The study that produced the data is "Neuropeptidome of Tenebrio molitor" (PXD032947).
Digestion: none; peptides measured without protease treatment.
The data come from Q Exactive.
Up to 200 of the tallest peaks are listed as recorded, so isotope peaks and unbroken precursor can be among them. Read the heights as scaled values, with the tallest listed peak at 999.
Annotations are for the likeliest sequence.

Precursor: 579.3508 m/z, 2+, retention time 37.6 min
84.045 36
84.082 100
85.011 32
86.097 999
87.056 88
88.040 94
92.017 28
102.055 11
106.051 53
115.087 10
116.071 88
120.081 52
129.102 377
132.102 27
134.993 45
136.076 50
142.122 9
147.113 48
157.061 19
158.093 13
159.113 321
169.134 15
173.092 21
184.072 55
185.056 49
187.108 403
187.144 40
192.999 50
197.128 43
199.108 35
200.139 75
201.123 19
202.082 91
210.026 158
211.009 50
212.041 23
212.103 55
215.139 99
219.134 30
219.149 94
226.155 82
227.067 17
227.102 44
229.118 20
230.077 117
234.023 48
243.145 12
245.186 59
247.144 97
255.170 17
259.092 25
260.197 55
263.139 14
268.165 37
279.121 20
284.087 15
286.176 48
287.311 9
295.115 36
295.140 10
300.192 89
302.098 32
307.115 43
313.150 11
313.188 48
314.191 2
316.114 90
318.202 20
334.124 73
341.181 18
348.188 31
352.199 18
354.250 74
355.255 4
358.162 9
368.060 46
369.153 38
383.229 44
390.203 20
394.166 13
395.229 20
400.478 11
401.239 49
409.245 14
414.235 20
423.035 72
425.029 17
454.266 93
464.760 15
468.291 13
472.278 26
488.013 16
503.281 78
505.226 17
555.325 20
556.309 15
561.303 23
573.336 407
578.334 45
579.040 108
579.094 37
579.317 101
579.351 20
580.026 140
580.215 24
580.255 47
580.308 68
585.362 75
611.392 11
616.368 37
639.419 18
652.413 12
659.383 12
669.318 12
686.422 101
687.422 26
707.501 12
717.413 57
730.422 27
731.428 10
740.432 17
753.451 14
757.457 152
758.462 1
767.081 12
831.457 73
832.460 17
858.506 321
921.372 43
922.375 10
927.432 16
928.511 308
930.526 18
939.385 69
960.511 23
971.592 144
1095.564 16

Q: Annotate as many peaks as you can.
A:
m/z 106.051: y(1)+
m/z 348.188: y(3)+
m/z 573.336: y(5)+
m/z 686.422: y(6)+
m/z 757.457: y(7)+
m/z 858.506: y(8)+
m/z 971.592: y(9)+
m/z 187.108: b(2)+
m/z 300.192: b(3)+
m/z 401.239: b(4)+
m/z 472.278: b(5)+
m/z 585.362: b(6)+
m/z 88.040: y(1)-H2O+
m/z 202.082: y(2)-H2O+
m/z 555.325: y(5)-H2O+
m/z 556.309: y(5)-NH3+
m/z 740.432: y(7)-NH3+
m/z 383.229: b(4)-H2O+
m/z 454.266: b(5)-H2O+
m/z 159.113: a(2)+
m/z 579.351: p++
m/z 173.092: int. TA
m/z 187.144: int. IT-CO
m/z 197.128: int. IT-H2O
m/z 215.139: int. IT
m/z 226.155: int. PK
m/z 243.145: int. KN
m/z 268.165: int. ITA-H2O
m/z 286.176: int. ITA
m/z 354.250: int. PKK
m/z 468.291: int. PKKN
m/z 84.082: imm K-NH3
m/z 86.097: imm L/I
m/z 87.056: imm N
m/z 355.255: int. PKK isotope
m/z 687.422: y(6)+ isotope
m/z 758.462: y(7)+ isotope

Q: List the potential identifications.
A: SVITALPKKNS
Reliability: 0.99

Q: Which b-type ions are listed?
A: b2, b3, b4, b5 and b6.

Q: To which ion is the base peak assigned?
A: m/z 86.097 represents imm L/I, namely the immonium ion of leucine or isoleucine.

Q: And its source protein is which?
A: Aldehyde dehydrogenase domain-containing protein (GEV33_000440, A0A8J6HZJ6), residues 590 to 600.